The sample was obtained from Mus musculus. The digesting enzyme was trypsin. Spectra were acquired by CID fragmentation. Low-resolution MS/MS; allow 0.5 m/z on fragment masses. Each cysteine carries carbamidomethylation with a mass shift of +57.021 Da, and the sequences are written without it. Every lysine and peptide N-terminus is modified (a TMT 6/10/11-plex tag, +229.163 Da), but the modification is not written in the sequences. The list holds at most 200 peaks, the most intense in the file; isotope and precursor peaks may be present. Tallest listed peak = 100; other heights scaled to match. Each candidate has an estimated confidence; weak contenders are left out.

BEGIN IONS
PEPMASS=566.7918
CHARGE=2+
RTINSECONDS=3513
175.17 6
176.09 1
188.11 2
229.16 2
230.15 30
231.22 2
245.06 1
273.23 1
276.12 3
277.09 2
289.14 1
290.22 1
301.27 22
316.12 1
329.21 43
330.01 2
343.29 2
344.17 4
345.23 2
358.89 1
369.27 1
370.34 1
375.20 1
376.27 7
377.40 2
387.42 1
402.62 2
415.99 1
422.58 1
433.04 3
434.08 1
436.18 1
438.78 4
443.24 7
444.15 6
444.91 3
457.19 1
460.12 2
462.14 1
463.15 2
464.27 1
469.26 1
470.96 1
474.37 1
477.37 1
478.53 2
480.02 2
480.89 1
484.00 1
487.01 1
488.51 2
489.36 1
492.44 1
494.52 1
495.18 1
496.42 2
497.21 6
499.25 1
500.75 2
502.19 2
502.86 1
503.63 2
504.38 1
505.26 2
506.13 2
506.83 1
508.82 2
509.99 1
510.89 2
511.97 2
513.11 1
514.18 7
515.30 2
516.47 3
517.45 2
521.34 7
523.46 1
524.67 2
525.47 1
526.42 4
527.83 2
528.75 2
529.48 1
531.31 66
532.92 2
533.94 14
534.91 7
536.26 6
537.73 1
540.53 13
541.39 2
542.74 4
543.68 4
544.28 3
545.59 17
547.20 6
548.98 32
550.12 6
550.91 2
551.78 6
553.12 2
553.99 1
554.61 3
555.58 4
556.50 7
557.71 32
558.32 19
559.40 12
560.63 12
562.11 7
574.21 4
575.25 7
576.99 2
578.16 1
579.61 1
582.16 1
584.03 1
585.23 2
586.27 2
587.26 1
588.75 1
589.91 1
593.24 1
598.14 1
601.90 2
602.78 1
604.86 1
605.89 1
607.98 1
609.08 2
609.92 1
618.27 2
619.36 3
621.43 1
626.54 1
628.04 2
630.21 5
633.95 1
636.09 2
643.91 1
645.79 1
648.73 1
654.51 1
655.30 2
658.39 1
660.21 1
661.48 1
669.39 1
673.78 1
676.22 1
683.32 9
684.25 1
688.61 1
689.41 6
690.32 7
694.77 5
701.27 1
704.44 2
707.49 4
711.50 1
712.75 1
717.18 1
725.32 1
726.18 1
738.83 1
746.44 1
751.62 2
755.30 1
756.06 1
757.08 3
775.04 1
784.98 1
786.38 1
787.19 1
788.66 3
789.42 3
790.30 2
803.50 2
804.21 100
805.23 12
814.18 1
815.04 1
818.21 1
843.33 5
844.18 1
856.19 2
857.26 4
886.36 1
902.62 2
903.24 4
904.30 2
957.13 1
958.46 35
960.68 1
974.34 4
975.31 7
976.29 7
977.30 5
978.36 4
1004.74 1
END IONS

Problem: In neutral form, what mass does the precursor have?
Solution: Neutral mass = 2 × (m/z − 1.00728) = 1131.569 Da.

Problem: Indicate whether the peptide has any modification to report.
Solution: No, nothing to report.

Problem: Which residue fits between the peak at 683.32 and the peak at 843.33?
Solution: The residue matching the gap of 160.01 is cysteine (C) with carbamidomethylation, residue mass 160.03.

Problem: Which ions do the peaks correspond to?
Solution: 175.17 y_1; 804.21 y_6; 329.21 b_1; 497.21 b_3; 683.32 b_4; 843.33 b_5; 958.46 b_6; 301.27 a_1; 557.71 precursor-H2O^2; 684.25 b_4 13C; 805.23 y_6 13C; 844.18 b_5 13C

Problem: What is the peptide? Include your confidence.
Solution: VPAWCDR - 0.95

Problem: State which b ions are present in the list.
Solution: b1, b3, b4, b5 and b6.

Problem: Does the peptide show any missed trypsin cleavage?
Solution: Zero.